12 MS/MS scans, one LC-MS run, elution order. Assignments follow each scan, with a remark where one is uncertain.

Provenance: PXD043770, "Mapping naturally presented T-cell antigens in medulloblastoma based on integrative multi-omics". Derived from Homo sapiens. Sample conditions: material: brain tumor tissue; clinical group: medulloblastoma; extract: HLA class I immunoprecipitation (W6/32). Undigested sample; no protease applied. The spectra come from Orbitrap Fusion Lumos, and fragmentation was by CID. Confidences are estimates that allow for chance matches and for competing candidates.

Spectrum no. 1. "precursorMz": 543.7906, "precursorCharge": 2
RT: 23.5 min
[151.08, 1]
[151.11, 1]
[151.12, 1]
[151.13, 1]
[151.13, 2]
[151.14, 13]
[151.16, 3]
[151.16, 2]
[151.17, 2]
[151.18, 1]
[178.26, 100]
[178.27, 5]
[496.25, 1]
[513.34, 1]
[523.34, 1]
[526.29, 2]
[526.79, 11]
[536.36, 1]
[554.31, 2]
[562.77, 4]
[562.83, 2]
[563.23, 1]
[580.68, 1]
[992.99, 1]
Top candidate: not identified

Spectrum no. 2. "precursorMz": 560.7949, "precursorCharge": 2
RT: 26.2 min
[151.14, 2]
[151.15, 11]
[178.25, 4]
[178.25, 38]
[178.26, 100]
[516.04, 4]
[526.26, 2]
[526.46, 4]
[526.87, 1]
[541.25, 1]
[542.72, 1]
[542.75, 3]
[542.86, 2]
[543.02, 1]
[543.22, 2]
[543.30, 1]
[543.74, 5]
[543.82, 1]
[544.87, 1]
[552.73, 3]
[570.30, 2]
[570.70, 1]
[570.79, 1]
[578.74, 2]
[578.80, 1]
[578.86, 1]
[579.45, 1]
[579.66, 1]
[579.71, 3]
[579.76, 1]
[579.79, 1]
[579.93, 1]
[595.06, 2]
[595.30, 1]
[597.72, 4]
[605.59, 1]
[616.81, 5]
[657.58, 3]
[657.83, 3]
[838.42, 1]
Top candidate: unassigned

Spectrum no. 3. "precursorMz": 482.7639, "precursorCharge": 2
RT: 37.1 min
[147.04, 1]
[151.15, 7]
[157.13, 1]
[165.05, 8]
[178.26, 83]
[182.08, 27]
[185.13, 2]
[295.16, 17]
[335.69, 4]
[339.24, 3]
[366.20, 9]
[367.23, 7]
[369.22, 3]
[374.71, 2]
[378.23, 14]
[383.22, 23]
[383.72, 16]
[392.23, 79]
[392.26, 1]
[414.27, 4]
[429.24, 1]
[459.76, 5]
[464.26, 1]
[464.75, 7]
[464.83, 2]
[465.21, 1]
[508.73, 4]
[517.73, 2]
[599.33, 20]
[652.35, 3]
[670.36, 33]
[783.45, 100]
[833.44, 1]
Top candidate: GRNASIALY (prob. 90%)
Mass error: -0.6 ppm
Intensity explained: 68%
Protein: Apolipoprotein L domain-containing protein 1 (APOLD1, Q96LR9)
Order not fixed by the main ion series: G1-I6
Peak assignments: y1 (182.08); y2 (295.16); y3 (366.20); b6 (599.33); b7 (670.36); b7++ (335.69); b8 (783.45); b8++ (392.23); b7-H2O (652.35); b8-H2O++ (383.22); b8-NH3++ (383.72); int IA-CO (157.13); int IA (185.13)

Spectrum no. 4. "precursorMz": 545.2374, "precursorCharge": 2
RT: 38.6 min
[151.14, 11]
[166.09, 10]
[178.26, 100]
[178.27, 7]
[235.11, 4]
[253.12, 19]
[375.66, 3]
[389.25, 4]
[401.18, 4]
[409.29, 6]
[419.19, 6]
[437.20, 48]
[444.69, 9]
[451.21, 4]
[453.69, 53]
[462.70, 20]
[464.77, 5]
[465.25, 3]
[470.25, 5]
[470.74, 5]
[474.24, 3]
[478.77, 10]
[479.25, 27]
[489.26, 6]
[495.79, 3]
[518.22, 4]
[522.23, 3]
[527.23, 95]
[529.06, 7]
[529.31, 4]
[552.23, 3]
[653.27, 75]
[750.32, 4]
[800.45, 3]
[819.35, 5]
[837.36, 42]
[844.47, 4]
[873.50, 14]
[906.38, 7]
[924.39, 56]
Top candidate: RM(ox)FSDPSSF (prob. 99%)
Mass error: +0.5 ppm
Intensity explained: 51%
Protein: Zinc finger protein 668 (ZNF668, Q96K58)
Order not fixed by the main ion series: R1-F3
Peak assignments: y1 (166.09); y2 (253.12); y4 (437.20); y5 (552.23); b3 (451.21); b5 (653.27); b6 (750.32); b6++ (375.66); b7 (837.36); b8 (924.39); b8++ (462.70); y2-H2O (235.11); y4-H2O (419.19); b4-CH4SO (474.24); b7-H2O (819.35); b8-H2O (906.38); b8-H2O++ (453.69)

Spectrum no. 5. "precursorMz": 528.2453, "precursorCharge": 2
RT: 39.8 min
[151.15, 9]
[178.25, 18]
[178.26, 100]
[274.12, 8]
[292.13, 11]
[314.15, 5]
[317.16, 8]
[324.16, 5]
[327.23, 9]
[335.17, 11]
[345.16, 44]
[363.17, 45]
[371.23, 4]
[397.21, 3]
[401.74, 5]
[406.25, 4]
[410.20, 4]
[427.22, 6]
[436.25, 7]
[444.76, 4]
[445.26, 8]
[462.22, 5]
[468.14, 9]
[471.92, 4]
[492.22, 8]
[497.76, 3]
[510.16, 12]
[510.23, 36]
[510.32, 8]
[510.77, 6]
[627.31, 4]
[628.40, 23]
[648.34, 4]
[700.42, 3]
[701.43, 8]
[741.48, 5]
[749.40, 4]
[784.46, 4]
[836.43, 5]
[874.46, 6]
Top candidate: EIM(ox)REGSAF (prob. 40%)
Peak assignments: y3 (324.16); y5 (510.23); y4-H2O (363.17)

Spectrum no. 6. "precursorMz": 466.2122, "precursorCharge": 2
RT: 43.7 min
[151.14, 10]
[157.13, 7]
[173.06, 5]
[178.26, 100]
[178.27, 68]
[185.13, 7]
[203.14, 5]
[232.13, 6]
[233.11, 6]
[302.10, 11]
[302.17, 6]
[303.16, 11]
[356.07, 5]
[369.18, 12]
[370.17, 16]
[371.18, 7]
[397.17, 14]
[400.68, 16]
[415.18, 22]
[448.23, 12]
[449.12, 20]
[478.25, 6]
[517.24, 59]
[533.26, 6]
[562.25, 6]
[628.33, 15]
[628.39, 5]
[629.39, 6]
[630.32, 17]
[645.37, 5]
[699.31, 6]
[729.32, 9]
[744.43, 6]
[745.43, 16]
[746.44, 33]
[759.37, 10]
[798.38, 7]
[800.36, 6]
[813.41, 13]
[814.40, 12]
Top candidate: GDEIFHVD (prob. 99%)
Mass error: +1.6 ppm
Intensity explained: 31%
Protein: HLA class II histocompatibility antigen, DR alpha chain (HLA-DRA, P01903)
Order not fixed by the main ion series: G1-D2
Peak assignments: y2 (233.11); y3 (370.17); y4 (517.24); y5 (630.32); y6 (759.37); b2 (173.06); b3 (302.10); b4 (415.18); b5 (562.25); b6 (699.31); b7 (798.38); y6-H2O++ (371.18); b4-H2O (397.17)

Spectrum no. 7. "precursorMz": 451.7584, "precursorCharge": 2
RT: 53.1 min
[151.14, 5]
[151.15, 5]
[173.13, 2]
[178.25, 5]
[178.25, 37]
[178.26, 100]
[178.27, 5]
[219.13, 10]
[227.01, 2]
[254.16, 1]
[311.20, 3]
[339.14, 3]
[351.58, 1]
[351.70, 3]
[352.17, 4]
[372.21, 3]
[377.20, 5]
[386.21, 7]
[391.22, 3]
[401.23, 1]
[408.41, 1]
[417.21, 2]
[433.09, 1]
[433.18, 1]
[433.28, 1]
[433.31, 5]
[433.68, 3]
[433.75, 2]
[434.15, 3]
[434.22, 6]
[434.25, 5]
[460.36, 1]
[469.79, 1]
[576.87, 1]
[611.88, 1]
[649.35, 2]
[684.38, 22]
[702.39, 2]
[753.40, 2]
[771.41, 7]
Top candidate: PRFPSVSL (prob. 55%)
Peak assignments: y2 (219.13); y6 (649.35); b2 (254.16); b3 (401.23); b6 (684.38); b7 (771.41); b7++ (386.21); b7-H2O (753.40); b7-H2O++ (377.20)

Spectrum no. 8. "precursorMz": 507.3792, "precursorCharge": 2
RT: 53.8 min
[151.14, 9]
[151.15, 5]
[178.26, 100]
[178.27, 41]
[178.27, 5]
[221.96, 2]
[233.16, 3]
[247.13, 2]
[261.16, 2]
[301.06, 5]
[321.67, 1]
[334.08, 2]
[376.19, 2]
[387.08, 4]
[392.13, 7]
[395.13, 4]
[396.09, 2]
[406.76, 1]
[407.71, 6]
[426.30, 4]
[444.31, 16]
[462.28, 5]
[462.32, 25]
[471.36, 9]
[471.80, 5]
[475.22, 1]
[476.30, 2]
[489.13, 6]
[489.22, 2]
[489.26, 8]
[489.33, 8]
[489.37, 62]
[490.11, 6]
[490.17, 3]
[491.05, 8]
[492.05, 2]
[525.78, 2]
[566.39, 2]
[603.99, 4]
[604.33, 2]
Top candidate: no confident match

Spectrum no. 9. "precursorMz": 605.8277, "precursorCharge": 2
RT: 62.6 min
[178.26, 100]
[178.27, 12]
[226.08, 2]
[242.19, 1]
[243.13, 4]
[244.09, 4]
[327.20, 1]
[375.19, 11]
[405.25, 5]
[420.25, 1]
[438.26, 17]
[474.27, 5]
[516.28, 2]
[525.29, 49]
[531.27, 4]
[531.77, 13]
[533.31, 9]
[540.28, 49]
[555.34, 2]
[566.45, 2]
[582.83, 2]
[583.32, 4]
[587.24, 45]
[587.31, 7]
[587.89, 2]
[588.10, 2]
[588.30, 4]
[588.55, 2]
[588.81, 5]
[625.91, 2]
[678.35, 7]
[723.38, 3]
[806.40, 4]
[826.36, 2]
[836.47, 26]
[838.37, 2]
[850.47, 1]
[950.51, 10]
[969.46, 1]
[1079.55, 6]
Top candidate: NFLKYGLNEL (prob. 80%)
Peak assignments: y3 (375.19); b6 (723.38); b7 (836.47); b8 (950.51); b9 (1079.55); b9++ (540.28); y2-H2O (243.13); b9-H2O++ (531.27); b9-NH3++ (531.77); int LKY (405.25)

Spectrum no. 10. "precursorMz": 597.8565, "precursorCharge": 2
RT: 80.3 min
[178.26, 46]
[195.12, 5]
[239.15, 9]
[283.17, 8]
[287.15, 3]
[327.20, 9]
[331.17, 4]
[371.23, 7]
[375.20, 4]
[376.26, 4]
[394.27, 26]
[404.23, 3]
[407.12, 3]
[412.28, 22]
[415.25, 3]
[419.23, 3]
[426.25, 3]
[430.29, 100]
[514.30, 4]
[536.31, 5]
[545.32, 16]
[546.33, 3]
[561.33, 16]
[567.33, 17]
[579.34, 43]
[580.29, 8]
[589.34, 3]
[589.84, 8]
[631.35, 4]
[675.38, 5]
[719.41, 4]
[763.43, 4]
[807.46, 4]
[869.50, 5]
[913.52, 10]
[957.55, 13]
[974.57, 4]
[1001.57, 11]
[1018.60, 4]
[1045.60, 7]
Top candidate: no peptide assigned

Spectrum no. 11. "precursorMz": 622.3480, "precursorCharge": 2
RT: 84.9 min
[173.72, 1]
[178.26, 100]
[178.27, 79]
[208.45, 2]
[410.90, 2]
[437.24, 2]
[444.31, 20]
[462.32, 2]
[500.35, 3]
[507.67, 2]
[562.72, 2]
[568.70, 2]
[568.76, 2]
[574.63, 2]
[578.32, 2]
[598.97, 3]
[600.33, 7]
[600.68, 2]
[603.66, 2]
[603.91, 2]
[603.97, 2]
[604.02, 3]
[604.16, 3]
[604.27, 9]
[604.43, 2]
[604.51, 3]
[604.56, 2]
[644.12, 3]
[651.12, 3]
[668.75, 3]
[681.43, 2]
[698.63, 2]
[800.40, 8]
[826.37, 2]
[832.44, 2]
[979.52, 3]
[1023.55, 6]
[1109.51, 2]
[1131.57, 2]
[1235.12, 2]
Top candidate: unassigned

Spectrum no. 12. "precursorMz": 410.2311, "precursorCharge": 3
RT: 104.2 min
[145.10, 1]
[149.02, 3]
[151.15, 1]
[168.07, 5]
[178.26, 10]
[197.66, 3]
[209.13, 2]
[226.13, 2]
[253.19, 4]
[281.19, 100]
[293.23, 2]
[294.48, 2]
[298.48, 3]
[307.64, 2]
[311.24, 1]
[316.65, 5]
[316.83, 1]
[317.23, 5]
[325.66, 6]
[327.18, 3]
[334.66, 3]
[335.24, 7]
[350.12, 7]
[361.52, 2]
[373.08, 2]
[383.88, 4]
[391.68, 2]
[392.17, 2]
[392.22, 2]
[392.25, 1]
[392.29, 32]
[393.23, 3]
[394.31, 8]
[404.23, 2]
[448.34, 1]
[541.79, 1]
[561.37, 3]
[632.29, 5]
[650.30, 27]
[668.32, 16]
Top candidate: no peptide assigned